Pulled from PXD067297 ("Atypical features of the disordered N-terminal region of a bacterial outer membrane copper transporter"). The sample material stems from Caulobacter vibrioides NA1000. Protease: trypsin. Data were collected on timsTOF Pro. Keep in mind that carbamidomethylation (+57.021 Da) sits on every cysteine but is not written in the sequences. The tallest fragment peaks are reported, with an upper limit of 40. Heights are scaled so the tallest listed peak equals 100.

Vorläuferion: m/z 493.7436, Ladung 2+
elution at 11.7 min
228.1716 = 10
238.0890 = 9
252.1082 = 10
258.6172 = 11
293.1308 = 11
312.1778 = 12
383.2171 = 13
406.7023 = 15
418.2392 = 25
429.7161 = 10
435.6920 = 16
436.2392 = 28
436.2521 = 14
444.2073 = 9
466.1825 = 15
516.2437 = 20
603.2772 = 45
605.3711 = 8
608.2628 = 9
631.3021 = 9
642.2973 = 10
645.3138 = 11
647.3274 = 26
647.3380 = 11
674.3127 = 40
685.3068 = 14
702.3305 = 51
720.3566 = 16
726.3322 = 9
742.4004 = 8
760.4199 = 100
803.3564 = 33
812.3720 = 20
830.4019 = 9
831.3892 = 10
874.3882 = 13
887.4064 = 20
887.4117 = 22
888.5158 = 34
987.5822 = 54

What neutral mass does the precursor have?
985.473 Da, the result of (m/z minus 1.00728) times 2.

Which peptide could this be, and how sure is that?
{"VGQGFDAHR": 0.99}

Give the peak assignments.
y2 at 312.1778, y3 at 383.2171, y8-NH3++ at 435.6920, y8++ at 444.2073, y5 at 645.3138, y6-NH3 at 685.3068, y6 at 702.3305, b8 at 812.3720, y7 at 830.4019, y8 at 887.4117

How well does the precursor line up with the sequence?
From the calculated m/z, 493.7438, an error of -0.3 ppm follows.

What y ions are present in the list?
y2, y3, y5, y6, y7 and y8.

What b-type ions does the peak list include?
b8.

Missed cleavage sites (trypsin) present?
None.